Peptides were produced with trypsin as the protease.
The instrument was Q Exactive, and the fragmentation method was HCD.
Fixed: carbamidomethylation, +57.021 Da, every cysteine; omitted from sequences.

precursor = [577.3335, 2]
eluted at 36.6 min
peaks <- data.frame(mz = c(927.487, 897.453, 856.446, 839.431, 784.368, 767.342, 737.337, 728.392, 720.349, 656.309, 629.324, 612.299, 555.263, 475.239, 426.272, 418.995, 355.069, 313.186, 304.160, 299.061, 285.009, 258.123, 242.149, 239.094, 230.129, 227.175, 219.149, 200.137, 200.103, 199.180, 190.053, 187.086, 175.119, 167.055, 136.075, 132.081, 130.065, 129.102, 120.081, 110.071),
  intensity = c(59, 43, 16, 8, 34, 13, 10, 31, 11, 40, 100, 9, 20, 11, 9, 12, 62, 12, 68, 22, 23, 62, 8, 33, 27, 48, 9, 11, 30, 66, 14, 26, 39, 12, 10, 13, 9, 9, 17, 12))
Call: LLAQVPLDER
ID confidence: 99%
Molecular formula: C51H88N14O16 | Calculated mass: 1152.6503 Da | Bonds covered: 6 of 9 | Measured neutral mass: 1152.652 Da
What each peak is: y5 629.32, y2 304.16, a2 199.18, y8 927.49, b2 227.18, y1 175.12, y6 728.39, internal AQ 200.10, y7 856.45, internal LAQ 313.19, b4 426.27, y5-17 612.30, y7-17 839.43